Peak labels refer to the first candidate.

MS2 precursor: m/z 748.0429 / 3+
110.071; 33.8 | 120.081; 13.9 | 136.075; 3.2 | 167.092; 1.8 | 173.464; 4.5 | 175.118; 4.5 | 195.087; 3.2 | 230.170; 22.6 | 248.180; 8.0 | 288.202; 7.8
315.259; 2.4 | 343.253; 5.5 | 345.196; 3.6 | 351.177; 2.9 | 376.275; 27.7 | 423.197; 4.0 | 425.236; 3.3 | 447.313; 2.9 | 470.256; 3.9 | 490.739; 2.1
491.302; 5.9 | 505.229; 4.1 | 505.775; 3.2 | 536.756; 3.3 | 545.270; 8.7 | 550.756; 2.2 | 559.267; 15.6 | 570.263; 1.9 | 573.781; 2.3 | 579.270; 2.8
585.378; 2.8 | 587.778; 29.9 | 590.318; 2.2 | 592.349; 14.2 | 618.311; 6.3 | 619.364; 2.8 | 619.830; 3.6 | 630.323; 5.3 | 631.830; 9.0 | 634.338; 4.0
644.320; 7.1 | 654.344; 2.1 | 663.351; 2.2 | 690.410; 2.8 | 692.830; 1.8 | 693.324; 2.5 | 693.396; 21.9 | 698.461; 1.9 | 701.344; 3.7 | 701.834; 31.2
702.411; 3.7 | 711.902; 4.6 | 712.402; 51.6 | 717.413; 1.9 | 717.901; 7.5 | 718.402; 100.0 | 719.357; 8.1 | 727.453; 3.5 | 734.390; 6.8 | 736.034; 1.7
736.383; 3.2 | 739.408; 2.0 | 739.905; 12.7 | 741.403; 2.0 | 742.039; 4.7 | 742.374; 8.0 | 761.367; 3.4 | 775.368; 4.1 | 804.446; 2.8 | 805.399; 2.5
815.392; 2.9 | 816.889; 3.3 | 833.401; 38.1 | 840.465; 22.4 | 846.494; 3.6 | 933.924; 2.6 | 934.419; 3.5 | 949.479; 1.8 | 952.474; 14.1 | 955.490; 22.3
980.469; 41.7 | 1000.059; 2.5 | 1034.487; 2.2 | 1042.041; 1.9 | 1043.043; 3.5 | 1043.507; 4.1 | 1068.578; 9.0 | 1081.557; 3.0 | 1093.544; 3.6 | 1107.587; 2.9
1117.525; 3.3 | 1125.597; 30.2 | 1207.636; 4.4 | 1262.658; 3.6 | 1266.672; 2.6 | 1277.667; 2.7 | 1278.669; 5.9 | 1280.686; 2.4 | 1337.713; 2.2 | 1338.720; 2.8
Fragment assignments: y1 376.275, y2 491.302, y3 592.349, y4 693.396, y5 840.465, y6 955.490, y7 1068.578, y8 1125.597, y9 1262.658, y9^2+ 631.830, b1 345.196, b2 505.229, b3 618.311, b4 719.357, b5 833.401, b6 980.469, b7 1117.525, b7^2+ 559.267, b8^2+ 587.778, b9^2+ 644.320, b10^2+ 701.834, b11^2+ 775.368, b14^2+ 933.924, y8-H2O 1107.587, b4-H2O 701.344, b5-H2O 815.392, b7-NH3^2+ 550.756, b8-NH3^2+ 579.270, b10-H2O^2+ 692.830, b10-NH3^2+ 693.324, b12-H2O^2+ 816.889, a3 590.318, a6 952.474, parent-H2O^3+ 742.039, parent-NH3^3+ 742.374, int(HG-CO) 167.092, int(HG) 195.087, int(HGLD) 423.197, imm. H 110.071, imm. F 120.081, cleaved tag 230.170, b14^2+ M+1 934.419
Top candidate: (+229.16)-N(+0.98)C(+57.02)LTNFHGLDFTTDK(+229.16)
Match probability: 0.99
Alternatives: n/a
Chemical formula: C93[13C]8H154N22[15N]2O31S
Theoretical neutral mass: 2241.1142 Da
Mass error: -3.3 ppm
Bond coverage: 14 of 14
Protein: Small ribosomal subunit protein eS1 (RPS1, G0S7T8)

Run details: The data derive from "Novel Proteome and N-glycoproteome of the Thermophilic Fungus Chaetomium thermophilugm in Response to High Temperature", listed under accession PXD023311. Material from Thermochaetoides thermophila was analysed. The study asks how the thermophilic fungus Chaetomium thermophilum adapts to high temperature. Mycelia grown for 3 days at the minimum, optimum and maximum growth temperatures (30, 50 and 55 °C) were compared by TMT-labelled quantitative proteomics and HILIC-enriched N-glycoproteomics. Experimental condition: strain: CGMCC 3.17990; material: mycelium; medium: CCM medium; time: 3 days growth; temperature: 30, 50 and 55 °C mixed in one TMT set; fraction: 1. Cleavage enzyme: trypsin. Peptides were fragmented with HCD and the spectra were recorded on Q Exactive Plus.